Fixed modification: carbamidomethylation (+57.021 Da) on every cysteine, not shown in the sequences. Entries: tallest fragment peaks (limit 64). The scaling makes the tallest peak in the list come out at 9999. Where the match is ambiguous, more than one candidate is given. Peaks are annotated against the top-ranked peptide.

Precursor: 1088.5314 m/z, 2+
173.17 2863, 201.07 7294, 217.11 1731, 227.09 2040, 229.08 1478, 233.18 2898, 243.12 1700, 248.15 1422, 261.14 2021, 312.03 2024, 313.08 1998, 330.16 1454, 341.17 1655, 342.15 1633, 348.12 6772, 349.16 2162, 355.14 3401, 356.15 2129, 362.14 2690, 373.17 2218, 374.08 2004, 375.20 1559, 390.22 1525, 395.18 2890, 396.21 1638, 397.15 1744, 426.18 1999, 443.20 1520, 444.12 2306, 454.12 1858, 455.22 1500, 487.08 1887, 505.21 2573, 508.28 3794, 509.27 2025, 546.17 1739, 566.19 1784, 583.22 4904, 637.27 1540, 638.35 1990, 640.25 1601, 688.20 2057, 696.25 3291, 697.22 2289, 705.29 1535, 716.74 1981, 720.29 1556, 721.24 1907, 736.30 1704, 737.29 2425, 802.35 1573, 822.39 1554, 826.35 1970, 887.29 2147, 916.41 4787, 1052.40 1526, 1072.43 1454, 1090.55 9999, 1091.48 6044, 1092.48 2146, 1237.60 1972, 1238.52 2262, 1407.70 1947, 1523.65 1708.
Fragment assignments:
- 173.17: a2
- 201.07: b2
- 248.15: y2
- 330.16: b3-H2O
- 348.12: b3
- 395.18: y3
- 443.20: b4-H2O
- 508.28: y4
- 637.27: y5
- 705.29: b6
- 736.30: y6 or y12++
- 1090.55: y9
- 1091.48: y9 isotope
- 1237.60: y10
Assignment: TVFLEDM(ox)SFPEQVELFTK
How sure: 99%
Mods: oxidation on M7
Formula: C100H150N20O32S
Theoretical neutral mass: 2175.0446 Da
Precursor mass error: +1.7 ppm
Intensity explained: 33%
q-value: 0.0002
From protein: Capsular polysaccharide biosynthesis protein-like (Tery_3098, Q10ZU1)
Protein positions: 321-338
Species: Trichodesmium erythraeum
Order not fixed by the main ion series: T1-V2, L4-D6, M7-S8, P10-V13, T17-K18

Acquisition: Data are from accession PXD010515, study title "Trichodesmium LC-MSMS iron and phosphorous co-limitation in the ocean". The sample is from Trichodesmium erythraeum IMS101. Conditions of this sample: strain: IMS101. Protein digestion was performed with trypsin. MS used: Orbitrap Fusion. Fragment masses are of low resolution, good to about 0.5 m/z.